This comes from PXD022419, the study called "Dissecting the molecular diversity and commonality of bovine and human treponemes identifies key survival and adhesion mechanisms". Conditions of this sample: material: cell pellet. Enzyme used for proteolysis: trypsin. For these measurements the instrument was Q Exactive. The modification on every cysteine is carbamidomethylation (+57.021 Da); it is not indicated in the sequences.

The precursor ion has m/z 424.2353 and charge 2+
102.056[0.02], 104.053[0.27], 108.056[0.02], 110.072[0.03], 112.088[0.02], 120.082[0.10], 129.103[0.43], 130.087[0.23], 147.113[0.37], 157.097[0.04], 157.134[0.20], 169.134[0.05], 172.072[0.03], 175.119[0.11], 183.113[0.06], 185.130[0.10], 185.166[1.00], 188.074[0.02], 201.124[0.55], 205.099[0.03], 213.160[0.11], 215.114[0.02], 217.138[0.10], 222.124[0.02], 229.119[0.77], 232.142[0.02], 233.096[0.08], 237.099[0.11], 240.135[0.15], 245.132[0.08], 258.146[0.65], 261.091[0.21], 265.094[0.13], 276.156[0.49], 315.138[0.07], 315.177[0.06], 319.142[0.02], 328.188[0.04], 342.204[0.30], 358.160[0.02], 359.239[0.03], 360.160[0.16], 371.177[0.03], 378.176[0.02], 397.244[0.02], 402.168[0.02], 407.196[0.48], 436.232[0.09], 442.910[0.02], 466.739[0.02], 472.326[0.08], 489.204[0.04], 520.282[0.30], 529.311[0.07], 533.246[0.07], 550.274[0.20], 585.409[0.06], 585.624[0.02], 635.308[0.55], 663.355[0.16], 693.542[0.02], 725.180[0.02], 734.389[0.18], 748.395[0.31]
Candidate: VLDLMEK, 98%
Modified residues: none; Calculated mass: 846.4521 Da; Explained intensity: 75%; Cleavages seen: 6 of 6; Precursor neutral mass: 846.456 Da
Fragment annotation:
102.056[0.02] "imm(E)", 104.053[0.27] "imm(M)", 108.056[0.02] "none", 110.072[0.03] "none", 112.088[0.02] "none", 120.082[0.10] "none", 129.103[0.43] "y1-H2O", 130.087[0.23] "y1-NH3", 147.113[0.37] "y1", 157.097[0.04] "none", 157.134[0.20] "none", 169.134[0.05] "none", 172.072[0.03] "none", 175.119[0.11] "none", 183.113[0.06] "none", 185.130[0.10] "none", 185.166[1.00] "a2", 188.074[0.02] "none", 201.124[0.55] "int(LD-CO)", 205.099[0.03] "none", 213.160[0.11] "b2", 215.114[0.02] "none", 217.138[0.10] "int(LM-CO)", 222.124[0.02] "none", 229.119[0.77] "int(LD)", 232.142[0.02] "none", 233.096[0.08] "int(ME-CO)", 237.099[0.11] "none", 240.135[0.15] "none", 245.132[0.08] "int(LM)", 258.146[0.65] "y2-H2O", 261.091[0.21] "int(ME)", 265.094[0.13] "none", 276.156[0.49] "y2", 315.138[0.07] "none", 315.177[0.06] "none", 319.142[0.02] "none", 328.188[0.04] "b3", 342.204[0.30] "int(LDL)", 358.160[0.02] "none", 359.239[0.03] "none", 360.160[0.16] "int(DLM)", 371.177[0.03] "none", 378.176[0.02] "none", 397.244[0.02] "none", 402.168[0.02] "none", 407.196[0.48] "y3", 436.232[0.09] "none", 442.910[0.02] "none", 466.739[0.02] "none", 472.326[0.08] "none", 489.204[0.04] "int(DLME)", 520.282[0.30] "y4", 529.311[0.07] "none", 533.246[0.07] "none", 550.274[0.20] "none", 585.409[0.06] "none", 585.624[0.02] "none", 635.308[0.55] "y5", 663.355[0.16] "none", 693.542[0.02] "none", 725.180[0.02] "none", 734.389[0.18] "none", 748.395[0.31] "y6"